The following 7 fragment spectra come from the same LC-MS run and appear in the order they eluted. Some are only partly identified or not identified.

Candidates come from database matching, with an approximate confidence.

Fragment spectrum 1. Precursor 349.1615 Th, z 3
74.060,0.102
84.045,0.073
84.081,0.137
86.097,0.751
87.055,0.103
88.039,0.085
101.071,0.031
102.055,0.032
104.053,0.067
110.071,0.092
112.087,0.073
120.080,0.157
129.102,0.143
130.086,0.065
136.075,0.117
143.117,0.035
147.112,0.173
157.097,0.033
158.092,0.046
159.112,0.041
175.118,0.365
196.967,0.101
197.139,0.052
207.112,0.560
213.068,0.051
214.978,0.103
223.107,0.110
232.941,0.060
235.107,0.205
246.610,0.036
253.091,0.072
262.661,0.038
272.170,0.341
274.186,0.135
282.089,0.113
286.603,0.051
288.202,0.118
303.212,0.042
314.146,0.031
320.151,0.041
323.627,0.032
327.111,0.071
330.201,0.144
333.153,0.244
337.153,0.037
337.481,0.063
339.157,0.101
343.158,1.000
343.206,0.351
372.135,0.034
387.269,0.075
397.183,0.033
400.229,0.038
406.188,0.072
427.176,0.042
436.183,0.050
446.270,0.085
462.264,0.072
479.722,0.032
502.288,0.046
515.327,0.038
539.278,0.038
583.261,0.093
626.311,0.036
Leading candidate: unknown

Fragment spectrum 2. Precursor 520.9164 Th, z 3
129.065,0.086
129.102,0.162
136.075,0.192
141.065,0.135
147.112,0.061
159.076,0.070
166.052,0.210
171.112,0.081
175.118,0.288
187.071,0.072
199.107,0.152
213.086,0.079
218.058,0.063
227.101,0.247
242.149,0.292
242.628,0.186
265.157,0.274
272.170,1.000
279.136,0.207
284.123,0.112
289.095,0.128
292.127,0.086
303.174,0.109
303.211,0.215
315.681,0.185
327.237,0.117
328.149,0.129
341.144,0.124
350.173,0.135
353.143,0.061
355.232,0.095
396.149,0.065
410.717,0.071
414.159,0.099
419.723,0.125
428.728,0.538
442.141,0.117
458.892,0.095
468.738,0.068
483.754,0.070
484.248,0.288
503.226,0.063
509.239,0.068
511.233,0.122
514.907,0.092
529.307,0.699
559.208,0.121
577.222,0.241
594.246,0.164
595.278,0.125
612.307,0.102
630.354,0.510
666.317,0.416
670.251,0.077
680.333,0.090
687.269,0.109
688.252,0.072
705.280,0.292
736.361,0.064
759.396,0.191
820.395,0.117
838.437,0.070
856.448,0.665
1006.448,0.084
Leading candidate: GET[Dehydrated]GSYQPETPEKR
Confidence: low
Also possible: GETGS[Dehydrated]YQPETPEKR, very low
These differ only in where the modification sits.
Peak annotations, assuming the first:
136.075 Imm-Y
141.065 internal-T[Dehydrated]G
159.076 a2
171.112 internal-TP-CO
175.118 y1
187.071 b2
199.107 internal-TP
213.086 internal-ET[Dehydrated]
227.101 internal-PE
265.157 y4++
292.127 internal-YQ
303.211 y2
315.681 y5++
328.149 internal-PET
396.149 b5-H2O
414.159 b5
419.723 y7-H2O++
428.728 y7++
458.892 y12+++
483.754 y8-H2O++
484.248 y8-NH3++
514.907 prec-H2O+++
529.307 y4
559.208 b6-H2O
577.222 b6
630.354 y5
687.269 b7-H2O
688.252 b7-NH3
705.280 b7
759.396 y6
838.437 y7-H2O
856.448 y7

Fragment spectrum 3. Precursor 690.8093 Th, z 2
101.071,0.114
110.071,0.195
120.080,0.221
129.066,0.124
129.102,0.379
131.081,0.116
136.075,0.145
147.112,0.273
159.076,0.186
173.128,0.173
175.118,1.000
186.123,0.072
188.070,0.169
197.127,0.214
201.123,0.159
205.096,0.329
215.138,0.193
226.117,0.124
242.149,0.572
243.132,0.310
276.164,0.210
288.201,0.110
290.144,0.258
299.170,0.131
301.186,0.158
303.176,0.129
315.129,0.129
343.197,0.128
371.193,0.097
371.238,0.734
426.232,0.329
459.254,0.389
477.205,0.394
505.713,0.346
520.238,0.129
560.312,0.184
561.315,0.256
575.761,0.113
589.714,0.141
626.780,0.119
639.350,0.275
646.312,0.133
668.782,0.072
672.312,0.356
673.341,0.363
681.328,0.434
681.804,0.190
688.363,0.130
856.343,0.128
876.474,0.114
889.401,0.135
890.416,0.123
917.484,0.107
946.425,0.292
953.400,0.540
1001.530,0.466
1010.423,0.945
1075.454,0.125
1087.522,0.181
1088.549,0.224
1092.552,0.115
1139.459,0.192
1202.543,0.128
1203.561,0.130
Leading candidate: GALEGPSM[Oxidation]M[Dioxidation]PGGTK
Confidence: fairly high
Peak annotations:
101.071 a2
129.066 b2
129.102 y1-H2O
147.112 y1
242.149 b3
343.197 a4
371.193 b4
459.254 y5
477.205 y9++
505.713 y10++
626.780 y12++
681.804 prec-H2O++
856.343 y8
889.401 y9-CH4SO
946.425 y10-CH4SO
953.400 y9
1010.423 y10
1139.459 y11

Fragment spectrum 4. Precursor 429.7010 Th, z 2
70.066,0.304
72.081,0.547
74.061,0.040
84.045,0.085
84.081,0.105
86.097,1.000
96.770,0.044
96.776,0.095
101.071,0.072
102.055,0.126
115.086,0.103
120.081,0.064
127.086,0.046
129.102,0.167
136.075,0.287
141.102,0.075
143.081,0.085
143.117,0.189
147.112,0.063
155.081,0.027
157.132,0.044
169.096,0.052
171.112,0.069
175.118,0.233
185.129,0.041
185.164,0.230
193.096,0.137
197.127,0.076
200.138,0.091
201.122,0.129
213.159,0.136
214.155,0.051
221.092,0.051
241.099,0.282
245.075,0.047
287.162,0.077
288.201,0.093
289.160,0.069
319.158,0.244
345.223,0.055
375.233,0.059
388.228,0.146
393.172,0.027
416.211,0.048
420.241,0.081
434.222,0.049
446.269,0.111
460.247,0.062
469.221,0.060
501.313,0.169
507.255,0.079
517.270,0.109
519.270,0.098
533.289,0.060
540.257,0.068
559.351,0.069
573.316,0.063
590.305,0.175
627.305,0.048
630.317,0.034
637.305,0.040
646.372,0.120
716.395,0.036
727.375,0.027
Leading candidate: YGPAFM[Oxidation]R at M+1
Confidence: low
Peak annotations:
70.066 Imm-P
120.081 Imm-F
136.075 Imm-Y
175.118 y1
193.096 a2
221.092 b2
287.162 y5-CH4SO++
319.158 y5++
469.221 y3
540.257 y4
573.316 y5-CH4SO
637.305 y5

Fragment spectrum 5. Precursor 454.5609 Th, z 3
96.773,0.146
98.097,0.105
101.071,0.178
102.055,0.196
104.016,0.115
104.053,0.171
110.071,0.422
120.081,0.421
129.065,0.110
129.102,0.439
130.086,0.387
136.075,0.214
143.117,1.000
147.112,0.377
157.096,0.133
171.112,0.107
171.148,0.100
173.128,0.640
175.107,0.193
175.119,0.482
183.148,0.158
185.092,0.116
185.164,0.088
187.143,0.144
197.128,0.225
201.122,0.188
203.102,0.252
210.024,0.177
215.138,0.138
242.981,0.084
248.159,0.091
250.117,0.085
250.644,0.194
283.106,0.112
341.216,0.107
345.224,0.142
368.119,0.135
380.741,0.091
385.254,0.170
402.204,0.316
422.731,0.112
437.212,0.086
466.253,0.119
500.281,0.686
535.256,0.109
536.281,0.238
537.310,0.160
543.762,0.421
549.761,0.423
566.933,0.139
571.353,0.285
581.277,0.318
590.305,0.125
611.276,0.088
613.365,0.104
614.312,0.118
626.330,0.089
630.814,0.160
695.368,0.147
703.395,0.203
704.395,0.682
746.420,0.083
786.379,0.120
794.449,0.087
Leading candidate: TVDN[Deamidated]HVSNVFTK
Confidence: fairly high
Peak annotations:
110.071 Imm-H
120.081 Imm-F
129.102 y1-H2O
130.086 y1-NH3
147.112 y1
173.128 a2
201.122 b2
248.159 y2
368.119 internal-DN[Deamidated]H
466.253 y8++
581.277 y10++
630.814 y11++
695.368 y6

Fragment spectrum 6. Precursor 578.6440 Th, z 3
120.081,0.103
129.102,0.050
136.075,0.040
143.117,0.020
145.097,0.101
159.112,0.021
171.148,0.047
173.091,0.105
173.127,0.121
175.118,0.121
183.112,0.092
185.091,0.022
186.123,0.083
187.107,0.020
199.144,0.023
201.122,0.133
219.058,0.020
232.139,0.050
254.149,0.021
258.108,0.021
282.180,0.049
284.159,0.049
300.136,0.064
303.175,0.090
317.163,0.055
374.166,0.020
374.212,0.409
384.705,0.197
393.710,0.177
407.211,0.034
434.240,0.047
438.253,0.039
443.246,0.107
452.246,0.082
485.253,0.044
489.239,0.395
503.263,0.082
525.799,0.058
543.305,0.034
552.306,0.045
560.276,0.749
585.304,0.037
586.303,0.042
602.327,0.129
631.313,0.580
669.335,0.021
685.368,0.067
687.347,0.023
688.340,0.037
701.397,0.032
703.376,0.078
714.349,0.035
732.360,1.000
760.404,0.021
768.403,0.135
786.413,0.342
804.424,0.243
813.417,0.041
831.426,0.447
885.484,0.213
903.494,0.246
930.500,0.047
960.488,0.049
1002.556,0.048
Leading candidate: MK[Carbamidomethyl]SVVTTVVTAADAAGR
Confidence: low
Also possible: [Carbamidomethyl]-MKSVVTTVVTAADAAGR, very low; M[Carbamidomethyl]KSVVTTVVTAADAAGR, very low
These differ only in where the modification sits.
Peak annotations, assuming the first:
145.097 internal-TA-CO
159.112 internal-SV-CO
171.148 internal-VV-CO
173.091 internal-TA
173.127 internal-VT-CO
175.118 y1
183.112 internal-VT-H2O
187.107 internal-SV
199.144 internal-VV
201.122 internal-VT
232.139 y2
258.108 internal-AAD
300.136 b2-NH3
303.175 y3
317.163 b2
374.212 y4
393.710 b7-H2O++
407.211 y9-H2O++
443.246 b8-H2O++
452.246 b8++
485.253 b4-H2O
489.239 y5
503.263 b4
543.305 b10-H2O++
552.306 b10++
560.276 y6
585.304 b5-NH3
602.327 b5
631.313 y7
685.368 b6-H2O
703.376 b6
714.349 y8-H2O
732.360 y8
786.413 b7-H2O
804.424 b7
813.417 y9-H2O
831.426 y9
885.484 b8-H2O
903.494 b8
930.500 y10
1002.556 b9

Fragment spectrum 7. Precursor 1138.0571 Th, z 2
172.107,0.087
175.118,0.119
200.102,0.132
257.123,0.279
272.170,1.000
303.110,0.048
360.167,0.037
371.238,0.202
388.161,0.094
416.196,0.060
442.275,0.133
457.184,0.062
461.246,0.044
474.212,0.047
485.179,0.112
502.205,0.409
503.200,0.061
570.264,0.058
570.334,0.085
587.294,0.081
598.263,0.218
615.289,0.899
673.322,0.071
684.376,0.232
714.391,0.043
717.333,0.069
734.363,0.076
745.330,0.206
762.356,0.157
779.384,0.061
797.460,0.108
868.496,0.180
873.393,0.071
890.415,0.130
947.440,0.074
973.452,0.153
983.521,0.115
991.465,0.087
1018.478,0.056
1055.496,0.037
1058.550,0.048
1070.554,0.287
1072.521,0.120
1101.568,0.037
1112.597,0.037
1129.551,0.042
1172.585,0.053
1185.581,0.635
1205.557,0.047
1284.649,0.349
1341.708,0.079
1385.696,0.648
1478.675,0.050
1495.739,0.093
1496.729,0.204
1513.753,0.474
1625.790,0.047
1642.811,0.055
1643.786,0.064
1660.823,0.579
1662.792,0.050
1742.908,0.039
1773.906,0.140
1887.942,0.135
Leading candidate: [Carbamidomethyl]-AAGMNLFQTVDSDALNQAVPR
Confidence: very low
Peak annotations:
172.107 a2
175.118 y1
200.102 b2
257.123 b3
272.170 y2
303.110 internal-GMN
360.167 a4
371.238 y3
388.161 b4
416.196 internal-GMNL
442.275 y4
474.212 a5
485.179 b5-NH3
502.205 b5
570.334 y5
587.294 a6
598.263 b6-NH3
615.289 b6
684.376 y6
734.363 a7
745.330 b7-NH3
762.356 b7
797.460 y7
868.496 y8
873.393 b8-NH3
890.415 b8
973.452 b9-H2O
983.521 y9
991.465 b9
1070.554 y10
1072.521 b10-H2O
1129.551 prec-NH3++
1185.581 y11
1205.557 b11
1284.649 y12
1385.696 y13
1495.739 y14-H2O
1496.729 y14-NH3
1513.753 y14
1642.811 y15-H2O
1643.786 y15-NH3
1660.823 y15
1773.906 y16
1887.942 y17

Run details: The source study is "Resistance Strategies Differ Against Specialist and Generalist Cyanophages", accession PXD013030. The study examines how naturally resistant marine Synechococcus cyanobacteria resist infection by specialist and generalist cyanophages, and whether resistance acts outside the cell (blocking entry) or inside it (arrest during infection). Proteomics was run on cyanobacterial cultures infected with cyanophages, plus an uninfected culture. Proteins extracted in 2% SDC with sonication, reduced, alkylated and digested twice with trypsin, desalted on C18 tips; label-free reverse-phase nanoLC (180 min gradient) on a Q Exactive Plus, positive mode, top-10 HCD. Conditions of this sample: organism: Synechococcus; treatment: cyanophage infection. The protease used was trypsin. Note that fragmentation was by HCD.